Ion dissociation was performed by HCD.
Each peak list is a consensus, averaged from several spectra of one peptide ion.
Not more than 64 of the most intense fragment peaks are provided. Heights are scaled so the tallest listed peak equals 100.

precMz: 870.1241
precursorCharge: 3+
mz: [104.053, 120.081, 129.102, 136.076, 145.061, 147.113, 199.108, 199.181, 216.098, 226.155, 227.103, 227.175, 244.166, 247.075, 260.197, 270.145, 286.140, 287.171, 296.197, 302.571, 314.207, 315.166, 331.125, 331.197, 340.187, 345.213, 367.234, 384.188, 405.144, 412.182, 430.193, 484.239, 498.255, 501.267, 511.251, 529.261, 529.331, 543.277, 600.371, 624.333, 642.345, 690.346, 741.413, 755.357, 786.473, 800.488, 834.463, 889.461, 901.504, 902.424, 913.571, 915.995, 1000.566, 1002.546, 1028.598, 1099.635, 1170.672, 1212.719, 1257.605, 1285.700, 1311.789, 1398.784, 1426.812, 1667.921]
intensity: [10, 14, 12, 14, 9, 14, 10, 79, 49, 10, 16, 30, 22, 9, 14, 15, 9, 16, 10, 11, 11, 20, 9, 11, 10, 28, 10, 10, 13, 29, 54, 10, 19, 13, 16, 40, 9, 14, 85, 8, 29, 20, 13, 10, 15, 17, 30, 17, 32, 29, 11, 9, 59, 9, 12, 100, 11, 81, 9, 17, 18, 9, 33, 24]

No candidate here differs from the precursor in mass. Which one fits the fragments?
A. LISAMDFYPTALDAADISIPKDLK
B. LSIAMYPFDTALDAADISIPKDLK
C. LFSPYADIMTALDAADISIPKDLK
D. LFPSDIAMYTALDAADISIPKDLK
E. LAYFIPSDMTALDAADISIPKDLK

Chosen: A (LISAMDFYPTALDAADISIPKDLK).

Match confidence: very strong, 99%
Fragment annotation: imm M at 104.053 | imm F at 120.081 | y(1)-H2O at 129.102 | imm Y at 136.076 | y(1) at 147.113 | a(2) at 199.181 | b(2) at 227.175 | y(2) at 260.197 | internal PTA at 270.145 | b(3)-H2O at 296.197 | b(3) at 314.207 | b(4)-H2O at 367.234 | internal SAMD at 405.144 | internal PTALD at 498.255 | y(5) at 600.371 | y(7) at 800.488 | y(16)++ at 834.463 | y(8) at 913.571 | y(17)++ at 915.995 | y(9) at 1028.598 | y(10) at 1099.635 | y(11) at 1170.672 | y(12) at 1285.700 | y(13) at 1398.784 | y(16) at 1667.921